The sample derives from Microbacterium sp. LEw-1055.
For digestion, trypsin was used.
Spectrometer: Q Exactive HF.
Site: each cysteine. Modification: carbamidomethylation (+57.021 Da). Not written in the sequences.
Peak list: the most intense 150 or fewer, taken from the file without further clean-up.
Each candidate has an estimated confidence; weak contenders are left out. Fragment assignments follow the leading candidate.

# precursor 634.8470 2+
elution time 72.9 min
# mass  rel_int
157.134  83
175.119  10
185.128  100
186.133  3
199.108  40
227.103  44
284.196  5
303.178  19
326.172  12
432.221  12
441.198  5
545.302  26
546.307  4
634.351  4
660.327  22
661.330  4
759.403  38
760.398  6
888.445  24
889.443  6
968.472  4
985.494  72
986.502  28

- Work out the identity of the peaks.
  - 185.128: b2
- 157.134: a2
- 985.494: y9
- 227.103: internal PE
- 199.108: internal PE-CO
- 759.403: y7
- 986.502: y9+i
- 545.302: y5
- 888.445: y8
- 660.327: y6
- 303.178: y3
- 326.172: internal VPE
- 432.221: y4
- 175.119: y1
- 889.443: y8+i
- 284.196: b3
- 441.198: internal PEVD
- 661.330: y6+i
- 968.472: y9-NH3
- 546.307: y5+i
- 186.133: b2+i

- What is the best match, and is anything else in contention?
  AIVPEVDIEAGR (99%)

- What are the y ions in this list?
  y1, y3, y4, y5, y6, y7, y8 and y9.